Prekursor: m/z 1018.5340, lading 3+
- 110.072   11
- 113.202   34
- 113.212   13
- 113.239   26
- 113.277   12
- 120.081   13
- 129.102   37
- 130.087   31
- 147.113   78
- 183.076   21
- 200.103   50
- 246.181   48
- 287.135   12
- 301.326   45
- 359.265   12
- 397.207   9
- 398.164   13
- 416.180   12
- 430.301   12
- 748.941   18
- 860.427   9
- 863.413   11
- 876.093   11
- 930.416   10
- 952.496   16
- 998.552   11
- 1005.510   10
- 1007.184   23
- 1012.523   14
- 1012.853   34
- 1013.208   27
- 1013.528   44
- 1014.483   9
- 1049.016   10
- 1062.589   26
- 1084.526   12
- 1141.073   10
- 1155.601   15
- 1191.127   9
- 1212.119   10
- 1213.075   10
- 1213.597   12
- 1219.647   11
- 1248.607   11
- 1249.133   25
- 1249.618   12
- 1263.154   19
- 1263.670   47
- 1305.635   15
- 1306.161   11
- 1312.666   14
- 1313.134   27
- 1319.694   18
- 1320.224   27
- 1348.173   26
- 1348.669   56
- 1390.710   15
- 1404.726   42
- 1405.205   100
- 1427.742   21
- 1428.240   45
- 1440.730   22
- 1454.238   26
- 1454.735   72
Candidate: AQSELSGAADEAARAEIQIRIEANEALVK (prob. 90%)
Precursor mass error: +0.4 ppm
Intensity explained: 53%
Cleavages seen: 13 of 28
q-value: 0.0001
Protein: ATP synthase F(1) complex subunit delta, mitochondrial (Atp5f1d, Q9D3D9)
Protein positions: 137-165
Ion assignments:
- 110.072   11 (?)
- 113.202   34 (?)
- 113.212   13 (?)
- 113.239   26 (?)
- 113.277   12 (?)
- 120.081   13 (?)
- 129.102   37 (y1-H2O)
- 130.087   31 (y1-NH3)
- 147.113   78 (y1)
- 183.076   21 (b2-NH3)
- 200.103   50 (b2)
- 246.181   48 (y2)
- 287.135   12 (b3)
- 301.326   45 (?)
- 359.265   12 (y3)
- 397.207   9 (?)
- 398.164   13 (b4-H2O)
- 416.180   12 (b4)
- 430.301   12 (y4)
- 748.941   18 (y13++)
- 860.427   9 (?)
- 863.413   11 (?)
- 876.093   11 (?)
- 930.416   10 (b10)
- 952.496   16 (?)
- 998.552   11 (?)
- 1005.510   10 (?)
- 1007.184   23 (?)
- 1012.523   14 (precursor-H2O+++)
- 1012.853   34 (precursor-NH3+++)
- 1013.208   27 (?)
- 1013.528   44 (?)
- 1014.483   9 (?)
- 1049.016   10 (?)
- 1062.589   26 (y19++)
- 1084.526   12 (?)
- 1141.073   10 (?)
- 1155.601   15 (b22++)
- 1191.127   9 (b23++)
- 1212.119   10 (?)
- 1213.075   10 (?)
- 1213.597   12 (?)
- 1219.647   11 (y23++)
- 1248.607   11 (?)
- 1249.133   25 (?)
- 1249.618   12 (?)
- 1263.154   19 (y24++)
- 1263.670   47 (?)
- 1305.635   15 (?)
- 1306.161   11 (?)
- 1312.666   14 (b25++)
- 1313.134   27 (?)
- 1319.694   18 (y25++)
- 1320.224   27 (?)
- 1348.173   26 (b26++)
- 1348.669   56 (b26++ isotope)
- 1390.710   15 (?)
- 1404.726   42 (b27++)
- 1405.205   100 (?)
- 1427.742   21 (y27++)
- 1428.240   45 (y27++ isotope)
- 1440.730   22 (?)
- 1454.238   26 (b28++)
- 1454.735   72 (b28++ isotope)

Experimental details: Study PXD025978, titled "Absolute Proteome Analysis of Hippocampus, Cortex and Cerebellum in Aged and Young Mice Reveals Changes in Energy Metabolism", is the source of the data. Sample from Mus musculus. Protease used: trypsin. Recorded with HCD fragmentation (instrument: Q Exactive HF).